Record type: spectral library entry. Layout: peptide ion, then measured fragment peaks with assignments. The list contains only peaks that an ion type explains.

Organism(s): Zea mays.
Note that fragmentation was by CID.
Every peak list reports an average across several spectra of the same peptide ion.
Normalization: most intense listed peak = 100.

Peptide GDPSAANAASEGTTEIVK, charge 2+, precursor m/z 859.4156
410.160 12 b5-H2O
428.171 18 b5
441.204 7 int. PSAAN
499.207 42 b6
589.345 8 y5
596.228 15 b7-NH3
613.249 21 b7
667.256 13 b8-NH3
684.282 41 b8
737.311 10 b9-H2O
738.298 17 b9-NH3
747.412 24 y7
755.318 23 b9
764.867 8 y16-NH3 2+
773.379 100 y16 2+
842.351 9 b10
850.399 10 parent-H2O 2+
850.894 29 parent-NH3 2+
876.455 14 y8
963.485 41 y9
1034.521 46 y10
1105.559 27 y11
1219.601 21 y12
1290.636 16 y13
Confidence in the match: 0.99